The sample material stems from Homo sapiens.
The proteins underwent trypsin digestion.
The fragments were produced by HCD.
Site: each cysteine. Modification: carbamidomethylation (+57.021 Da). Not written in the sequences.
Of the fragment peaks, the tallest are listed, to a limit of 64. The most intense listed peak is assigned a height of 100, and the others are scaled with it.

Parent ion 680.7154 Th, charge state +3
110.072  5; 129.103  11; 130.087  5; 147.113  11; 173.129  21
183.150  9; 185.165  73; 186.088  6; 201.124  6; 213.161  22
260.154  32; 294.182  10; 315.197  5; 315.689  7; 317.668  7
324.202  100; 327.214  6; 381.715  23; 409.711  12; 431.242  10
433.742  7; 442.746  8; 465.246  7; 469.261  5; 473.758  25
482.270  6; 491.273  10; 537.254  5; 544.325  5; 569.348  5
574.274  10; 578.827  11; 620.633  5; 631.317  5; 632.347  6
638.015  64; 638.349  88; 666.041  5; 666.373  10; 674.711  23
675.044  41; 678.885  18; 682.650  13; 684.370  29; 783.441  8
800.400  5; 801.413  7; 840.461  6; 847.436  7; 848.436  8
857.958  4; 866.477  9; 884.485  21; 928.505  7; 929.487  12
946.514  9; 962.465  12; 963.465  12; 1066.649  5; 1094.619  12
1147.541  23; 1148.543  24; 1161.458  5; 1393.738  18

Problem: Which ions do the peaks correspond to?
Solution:
  129.103 y1-H2O
  130.087 y1-NH3
  147.113 y1
  173.129 int(VT-CO)
  201.124 int(VT)
  315.197 y5-H2O++
  315.689 y5-NH3++
  324.202 y5++
  327.214 b3
  381.715 y6++
  433.742 b8-H2O++
  442.746 b8++
  465.246 y8-NH3++
  473.758 y8++
  482.270 b9-H2O++
  491.273 b9++
  569.348 b5
  578.827 y10++
  674.711 p-H2O+++
  675.044 p-NH3+++
  678.885 y12++
  684.370 b6
  783.441 b7
  866.477 b8-H2O
  884.485 b8
  928.505 y8-H2O
  929.487 y8-NH3
  946.514 y8
  1094.619 b10
  1393.738 b13

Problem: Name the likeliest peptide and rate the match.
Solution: IGRIEDVTPIPSDSTRRK 99%

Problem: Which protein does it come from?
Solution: Small ribosomal subunit protein uS11 (RPS14, P62263), residues 126 to 143.

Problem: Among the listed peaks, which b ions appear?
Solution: b3, b5, b6, b7, b8, b9, b10 and b13.